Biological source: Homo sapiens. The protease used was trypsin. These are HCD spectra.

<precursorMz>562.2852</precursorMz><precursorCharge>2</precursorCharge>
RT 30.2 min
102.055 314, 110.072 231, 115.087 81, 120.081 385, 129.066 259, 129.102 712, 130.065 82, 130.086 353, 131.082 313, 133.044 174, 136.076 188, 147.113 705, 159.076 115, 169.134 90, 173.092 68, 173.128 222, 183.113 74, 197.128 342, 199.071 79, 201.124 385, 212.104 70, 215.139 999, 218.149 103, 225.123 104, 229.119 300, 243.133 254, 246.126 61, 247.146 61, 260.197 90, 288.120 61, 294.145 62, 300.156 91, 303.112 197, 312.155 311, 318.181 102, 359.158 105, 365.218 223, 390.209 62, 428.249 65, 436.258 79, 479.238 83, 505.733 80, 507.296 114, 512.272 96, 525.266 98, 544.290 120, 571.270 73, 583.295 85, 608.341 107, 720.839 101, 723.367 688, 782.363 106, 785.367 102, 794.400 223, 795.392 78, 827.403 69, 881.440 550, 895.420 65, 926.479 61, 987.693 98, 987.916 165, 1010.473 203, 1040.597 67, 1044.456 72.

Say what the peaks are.
102.055 → a1
120.081 → F immonium
129.102 → y1-H2O
130.086 → y1-NH3
131.082 → internal SA-CO
147.113 → y1
159.076 → internal SA
173.092 → internal TA
201.124 → y2-NH3
215.139 → a2
218.149 → y2
225.123 → b2-H2O
243.133 → b2
288.120 → internal AN(deam)T
312.155 → b3-H2O
359.158 → internal AN(deam)TA
365.218 → y3
436.258 → y4
507.296 → y5
608.341 → y6
723.367 → y7
794.400 → y8
881.440 → y9

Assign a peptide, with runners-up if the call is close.
ELSAN(deam)TAAFAK
Assignment confidence: confident
Next best: -

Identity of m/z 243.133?
Peak at m/z 243.133, assigned b2: the first 2 residues (EL), charge 1+.

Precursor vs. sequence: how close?
Since the calculated m/z is 562.2851, the error works out to +0.1 ppm.